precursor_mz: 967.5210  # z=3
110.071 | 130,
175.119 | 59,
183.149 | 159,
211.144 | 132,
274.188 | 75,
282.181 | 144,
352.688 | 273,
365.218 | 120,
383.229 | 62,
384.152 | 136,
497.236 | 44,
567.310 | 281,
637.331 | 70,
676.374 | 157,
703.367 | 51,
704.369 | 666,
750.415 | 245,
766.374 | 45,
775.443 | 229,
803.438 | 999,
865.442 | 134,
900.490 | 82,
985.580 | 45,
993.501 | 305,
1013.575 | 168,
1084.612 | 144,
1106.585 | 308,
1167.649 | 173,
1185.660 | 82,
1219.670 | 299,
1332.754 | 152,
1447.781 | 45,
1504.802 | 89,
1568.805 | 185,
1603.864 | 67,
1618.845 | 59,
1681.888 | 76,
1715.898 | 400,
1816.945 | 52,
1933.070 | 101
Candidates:
1. (tmtpro)-FDHVPLATPNGDILIQDLSFEVR - 0.99
Monoisotopic mass: 2899.5404 Da
Precursor mass error: +0.2 ppm
Taxon: Rattus norvegicus
Labelled peaks: immonium H at 110.071, y1 at 175.119, int(PL-CO) at 183.149, int(PL) at 211.144, y2 at 274.188, int(PLA) at 282.181, b3 2+ at 352.688, int(PLAT) at 383.229, int(PNGD) at 384.152, int(PNGDI) at 497.236, b2 at 567.310, y5 at 637.331, a3 at 676.374, b3 at 704.369, y6 at 750.415, a4 at 775.443, b4 at 803.438, y7 at 865.442, b5 at 900.490, a6 at 985.580, y8 at 993.501, b6 at 1013.575, b7 at 1084.612, y9 at 1106.585, b8 at 1185.660, y10 at 1219.670, y11 at 1332.754, y12 at 1447.781, y13 at 1504.802, b12 at 1568.805, y14 at 1618.845, b13 at 1681.888, y15 at 1715.898, y16 at 1816.945

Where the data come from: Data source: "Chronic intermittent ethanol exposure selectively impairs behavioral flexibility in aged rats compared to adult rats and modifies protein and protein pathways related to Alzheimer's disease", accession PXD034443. This sample is of Rattus norvegicus origin. Recorded for this sample: material: hippocampus; time: young adult (8 weeks old at start); tmt mix: ethanol gavage and water gavage rats; fraction: 2. The sample was digested using trypsin. Instrument used: Q Exactive HF.